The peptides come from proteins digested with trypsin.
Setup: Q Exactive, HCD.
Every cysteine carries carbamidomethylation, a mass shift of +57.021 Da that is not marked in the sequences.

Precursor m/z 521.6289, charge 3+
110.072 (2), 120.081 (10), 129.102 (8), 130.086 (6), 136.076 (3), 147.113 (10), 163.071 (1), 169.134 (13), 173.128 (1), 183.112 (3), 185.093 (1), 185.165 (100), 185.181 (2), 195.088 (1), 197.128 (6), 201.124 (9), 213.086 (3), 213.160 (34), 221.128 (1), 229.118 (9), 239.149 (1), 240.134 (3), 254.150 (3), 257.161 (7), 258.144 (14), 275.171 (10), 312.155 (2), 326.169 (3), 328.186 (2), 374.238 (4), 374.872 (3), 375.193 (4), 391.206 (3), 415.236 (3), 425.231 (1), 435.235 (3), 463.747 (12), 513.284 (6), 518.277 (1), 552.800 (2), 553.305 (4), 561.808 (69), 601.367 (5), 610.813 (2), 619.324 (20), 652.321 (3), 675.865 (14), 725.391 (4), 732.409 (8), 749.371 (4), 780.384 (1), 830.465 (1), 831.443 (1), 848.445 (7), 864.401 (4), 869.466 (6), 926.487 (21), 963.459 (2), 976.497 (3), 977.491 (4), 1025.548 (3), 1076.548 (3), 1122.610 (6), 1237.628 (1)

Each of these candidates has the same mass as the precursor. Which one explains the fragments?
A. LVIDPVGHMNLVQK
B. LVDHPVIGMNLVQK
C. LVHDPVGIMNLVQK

Candidate A.

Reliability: 0.99
Peak labels: 110.072 = H immonium; 129.102 = y1-18; 130.086 = y1-17; 147.113 = y1; 169.134 = int PV-28; 185.093 = int DP-28; 185.165 = a2; 195.088 = int GH; 197.128 = int PV; 201.124 = int ID-28; 213.086 = int DP; 213.160 = b2; 229.118 = int ID; 254.150 = int PVG; 257.161 = y2-18; 258.144 = y2-17; 275.171 = y2; 312.155 = int DPV; 326.169 = int IDP; 328.186 = int VID; 374.238 = y3; 391.206 = int PVGH; 435.235 = y7(2+); 463.747 = y8(2+); 513.284 = y9(2+); 561.808 = y10(2+); 601.367 = y5; 610.813 = y11-17(2+); 619.324 = y11(2+); 675.865 = y12(2+); 725.391 = y13(2+); 732.409 = y6; 869.466 = y7; 926.487 = y8; 1025.548 = y9; 1076.548 = b10; 1122.610 = y10; 1237.628 = y11